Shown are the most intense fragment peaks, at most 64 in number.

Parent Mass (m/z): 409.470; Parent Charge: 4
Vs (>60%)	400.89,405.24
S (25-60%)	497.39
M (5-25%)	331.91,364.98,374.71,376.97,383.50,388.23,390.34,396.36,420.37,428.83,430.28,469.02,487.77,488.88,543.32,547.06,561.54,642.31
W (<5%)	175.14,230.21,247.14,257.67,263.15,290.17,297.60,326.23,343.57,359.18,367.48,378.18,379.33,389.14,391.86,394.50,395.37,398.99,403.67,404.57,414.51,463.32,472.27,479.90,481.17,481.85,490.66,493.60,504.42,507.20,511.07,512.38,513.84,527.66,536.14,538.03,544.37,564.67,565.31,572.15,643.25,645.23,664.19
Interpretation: [TMT6plex]-VTIVHNNNHSDR (99%)
Mods: a TMT 6/10/11-plex tag on the N-terminus
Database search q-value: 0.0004
Organism: Mus musculus
Observed mass: 1633.851 Da
Assigned peaks: 175.14 (y1), 290.17 (y2), 376.97 (y3), 428.83 (y7²⁺), 497.39 (y8²⁺), 331.91 (y8³⁺), 547.06 (y9²⁺), 364.98 (y9³⁺), 430.28 (b2), 543.32 (b3), 642.31 (b4), 390.34 (b5²⁺), 561.54 (b8²⁺), 487.77 (b11³⁺), 420.37 (b9³⁺ or y7-NH3²⁺), 405.24 (precursor-H2O⁴⁺), 544.37 (b3 M+1), 643.25 (b4 M+1)

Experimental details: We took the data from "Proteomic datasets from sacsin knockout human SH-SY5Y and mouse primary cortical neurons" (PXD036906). The sample originates from Mus musculus. Cleavage enzyme: trypsin. Precursors were fragmented using CID. The fragment scans are low resolution (about ±0.5 m/z).